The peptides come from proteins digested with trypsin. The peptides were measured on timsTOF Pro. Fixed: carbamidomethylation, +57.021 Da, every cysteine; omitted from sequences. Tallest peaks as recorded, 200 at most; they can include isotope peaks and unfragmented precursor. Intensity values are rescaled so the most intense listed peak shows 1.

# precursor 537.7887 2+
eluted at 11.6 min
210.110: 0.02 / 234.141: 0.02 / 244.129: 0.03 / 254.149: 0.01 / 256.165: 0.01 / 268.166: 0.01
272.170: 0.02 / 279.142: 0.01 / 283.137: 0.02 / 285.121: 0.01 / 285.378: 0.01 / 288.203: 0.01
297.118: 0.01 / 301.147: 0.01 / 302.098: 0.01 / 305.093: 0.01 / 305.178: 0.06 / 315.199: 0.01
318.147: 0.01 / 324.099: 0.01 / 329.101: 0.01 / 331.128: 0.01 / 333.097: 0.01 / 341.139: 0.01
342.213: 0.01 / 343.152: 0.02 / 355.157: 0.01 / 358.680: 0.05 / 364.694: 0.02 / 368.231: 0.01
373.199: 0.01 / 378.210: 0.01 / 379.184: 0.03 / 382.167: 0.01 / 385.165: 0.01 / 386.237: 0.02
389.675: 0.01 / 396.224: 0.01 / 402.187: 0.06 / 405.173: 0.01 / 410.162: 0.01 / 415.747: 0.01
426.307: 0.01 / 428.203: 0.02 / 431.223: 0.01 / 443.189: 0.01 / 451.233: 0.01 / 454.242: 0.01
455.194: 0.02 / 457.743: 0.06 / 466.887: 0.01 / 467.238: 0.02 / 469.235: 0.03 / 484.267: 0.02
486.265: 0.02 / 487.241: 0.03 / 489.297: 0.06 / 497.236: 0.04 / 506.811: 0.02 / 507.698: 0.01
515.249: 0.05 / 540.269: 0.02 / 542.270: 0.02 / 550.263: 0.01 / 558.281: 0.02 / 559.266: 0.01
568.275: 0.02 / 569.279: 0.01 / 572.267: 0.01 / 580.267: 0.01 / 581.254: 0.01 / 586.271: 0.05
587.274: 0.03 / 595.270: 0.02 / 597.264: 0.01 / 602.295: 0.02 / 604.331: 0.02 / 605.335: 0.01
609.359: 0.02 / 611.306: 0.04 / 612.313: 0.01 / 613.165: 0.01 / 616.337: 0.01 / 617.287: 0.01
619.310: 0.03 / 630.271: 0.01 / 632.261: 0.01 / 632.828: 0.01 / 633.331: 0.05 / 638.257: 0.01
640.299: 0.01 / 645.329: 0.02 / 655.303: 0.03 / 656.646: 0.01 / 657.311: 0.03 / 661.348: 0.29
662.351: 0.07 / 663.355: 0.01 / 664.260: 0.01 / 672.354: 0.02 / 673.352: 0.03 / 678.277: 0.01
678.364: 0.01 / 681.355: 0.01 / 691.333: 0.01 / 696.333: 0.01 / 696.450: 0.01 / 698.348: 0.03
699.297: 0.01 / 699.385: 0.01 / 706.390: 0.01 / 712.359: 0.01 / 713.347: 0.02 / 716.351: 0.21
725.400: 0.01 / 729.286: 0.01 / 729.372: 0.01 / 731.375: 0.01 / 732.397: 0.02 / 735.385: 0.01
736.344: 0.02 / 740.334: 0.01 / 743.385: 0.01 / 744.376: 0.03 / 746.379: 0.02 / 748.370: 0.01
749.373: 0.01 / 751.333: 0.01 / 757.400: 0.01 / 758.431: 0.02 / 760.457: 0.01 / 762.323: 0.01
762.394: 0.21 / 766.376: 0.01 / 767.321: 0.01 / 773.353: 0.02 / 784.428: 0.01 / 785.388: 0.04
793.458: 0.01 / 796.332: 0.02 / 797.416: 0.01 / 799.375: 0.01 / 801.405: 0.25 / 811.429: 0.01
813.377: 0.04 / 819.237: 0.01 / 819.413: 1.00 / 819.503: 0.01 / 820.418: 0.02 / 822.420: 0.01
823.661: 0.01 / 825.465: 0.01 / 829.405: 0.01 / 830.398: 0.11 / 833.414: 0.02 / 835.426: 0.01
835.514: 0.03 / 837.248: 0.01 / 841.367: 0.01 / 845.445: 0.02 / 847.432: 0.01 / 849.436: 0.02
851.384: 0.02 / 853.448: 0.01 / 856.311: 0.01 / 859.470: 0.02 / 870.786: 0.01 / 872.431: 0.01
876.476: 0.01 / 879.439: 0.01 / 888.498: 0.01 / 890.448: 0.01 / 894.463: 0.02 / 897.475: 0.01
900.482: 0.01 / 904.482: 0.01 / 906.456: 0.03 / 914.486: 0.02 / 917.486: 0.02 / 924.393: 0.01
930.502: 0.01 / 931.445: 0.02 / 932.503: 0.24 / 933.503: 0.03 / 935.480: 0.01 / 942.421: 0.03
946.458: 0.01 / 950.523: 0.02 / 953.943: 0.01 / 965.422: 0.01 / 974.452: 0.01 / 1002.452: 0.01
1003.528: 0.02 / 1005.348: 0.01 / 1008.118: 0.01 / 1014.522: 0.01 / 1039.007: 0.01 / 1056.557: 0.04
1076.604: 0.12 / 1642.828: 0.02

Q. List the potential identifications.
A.
- AALGTGDALASK (99%)

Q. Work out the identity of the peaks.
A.
* 819.413 = y9
* 661.348 = y7
* 801.405 = y9-H2O
* 932.503 = y10
* 762.394 = y8
* 662.351 = y7 isotope
* 305.178 = y3
* 489.297 = y5
* 457.743 = y10-H2O²⁺
* 586.271 = b7
* 933.503 = y10 isotope
* 587.274 = b7 isotope
* 744.376 = y8-H2O
* 657.311 = b8
* 568.275 = b7-H2O
* 558.281 = a7
* 820.418 = y9 isotope
* 604.331 = y6
* 914.486 = y10-H2O
* 1003.528 = y11
* 234.141 = y2
* 256.165 = b3
* 569.279 = b7-H2O isotope
* 605.335 = y6 isotope
* 396.224 = b5-H2O
* 663.355 = y7 2nd isotope